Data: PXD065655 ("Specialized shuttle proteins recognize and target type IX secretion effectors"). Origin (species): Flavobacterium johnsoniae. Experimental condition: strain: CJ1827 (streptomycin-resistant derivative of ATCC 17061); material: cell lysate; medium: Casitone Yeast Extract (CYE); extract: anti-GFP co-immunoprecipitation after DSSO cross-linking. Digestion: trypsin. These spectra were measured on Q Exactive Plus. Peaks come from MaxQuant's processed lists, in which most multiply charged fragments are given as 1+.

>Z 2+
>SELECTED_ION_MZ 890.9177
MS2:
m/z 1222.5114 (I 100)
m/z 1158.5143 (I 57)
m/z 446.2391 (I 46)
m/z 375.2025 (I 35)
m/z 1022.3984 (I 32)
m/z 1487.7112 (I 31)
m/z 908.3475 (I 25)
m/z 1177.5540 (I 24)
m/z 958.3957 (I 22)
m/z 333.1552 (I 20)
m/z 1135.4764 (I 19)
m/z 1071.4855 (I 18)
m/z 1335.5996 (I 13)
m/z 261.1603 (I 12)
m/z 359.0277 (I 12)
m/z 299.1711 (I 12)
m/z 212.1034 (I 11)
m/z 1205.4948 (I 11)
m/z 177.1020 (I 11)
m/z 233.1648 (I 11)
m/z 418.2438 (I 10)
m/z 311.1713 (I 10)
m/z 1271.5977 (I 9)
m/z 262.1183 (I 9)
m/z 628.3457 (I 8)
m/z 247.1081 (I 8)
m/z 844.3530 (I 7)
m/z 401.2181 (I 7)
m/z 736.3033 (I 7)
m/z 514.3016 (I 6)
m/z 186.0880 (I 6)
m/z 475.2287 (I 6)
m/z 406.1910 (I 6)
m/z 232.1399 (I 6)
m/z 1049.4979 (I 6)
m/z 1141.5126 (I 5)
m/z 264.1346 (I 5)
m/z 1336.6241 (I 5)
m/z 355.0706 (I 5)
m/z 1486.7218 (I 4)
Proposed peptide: IFNAISLNGDNM(+15.99)NE(+57.02)R
ID confidence: possible
Precursor neutral mass: 1779.821 Da
Marked peaks: 186.0880: int. NA; 233.1648: a2; 261.1603: b2; 262.1183: int. FN; 299.1711: int. NAI; 333.1552: int. FNA; 375.2025: b3; 418.2438: a4; 446.2391: b4; 475.2287: y3; 628.3457: b6-H2O; 736.3033: y5; 844.3530: y7-CH4SO; 908.3475: y7; 958.3957: y8-CH4SO; 1022.3984: y8; 1071.4855: y9-CH4SO; 1135.4764: y9; 1158.5143: y10-CH4SO; 1205.4948: y10-NH3; 1222.5114: y10; 1271.5977: y11-CH4SO; 1335.5996: y11